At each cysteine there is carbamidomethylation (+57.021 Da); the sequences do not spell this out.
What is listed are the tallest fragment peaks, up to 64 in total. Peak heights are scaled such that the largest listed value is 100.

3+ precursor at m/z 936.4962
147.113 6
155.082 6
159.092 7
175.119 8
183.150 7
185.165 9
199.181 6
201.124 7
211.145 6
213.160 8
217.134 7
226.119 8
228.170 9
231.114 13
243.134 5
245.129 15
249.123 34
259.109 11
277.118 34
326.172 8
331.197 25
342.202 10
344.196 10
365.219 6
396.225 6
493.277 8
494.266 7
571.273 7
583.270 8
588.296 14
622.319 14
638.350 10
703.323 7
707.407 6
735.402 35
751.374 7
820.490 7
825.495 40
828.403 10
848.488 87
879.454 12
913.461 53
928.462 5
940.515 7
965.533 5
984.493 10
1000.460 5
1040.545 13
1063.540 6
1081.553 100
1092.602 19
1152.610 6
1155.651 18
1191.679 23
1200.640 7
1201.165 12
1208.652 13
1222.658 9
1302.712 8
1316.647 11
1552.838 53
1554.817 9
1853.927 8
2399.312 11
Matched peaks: 1081.55 = y10, 1552.84 = y14, 913.46 = y8, 277.12 = b2, 249.12 = a2, 331.20 = y3, 245.13 = int PF, 588.30 = y5, 622.32 = int PPGLQE, 259.11 = b2-18, 638.35 = int PGLQEL, 984.49 = y9, 344.20 = int PFV, 228.17 = int VK, 493.28 = int PPGLQ, 583.27 = int PIDQE, 326.17 = int PID, 183.15 = int IP-28, 571.27 = y5-17, 703.32 = y6, 217.13 = int PF-28, 155.08 = int PG, 147.11 = y1, 365.22 = int PPGL, 396.23 = int PGLQ, 1063.54 = y10-18, 211.15 = int IP, 243.13 = int EL
Likeliest peptide: EFMPPGLQELIPFVKPAPIDQEPSK
Confidence: 0.90
Molecular formula: C131H203N29O37S | Precursor mass error: +1.9 ppm | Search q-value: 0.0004 | Neutral mass: 2806.467 Da

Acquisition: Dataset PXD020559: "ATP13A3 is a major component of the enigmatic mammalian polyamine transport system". The sample comes from Cricetulus griseus. Enzymatic digestion was performed using trypsin. MS/MS acquired on Q Exactive HF. Charge deconvolution was applied to those fragments whose charge was readable.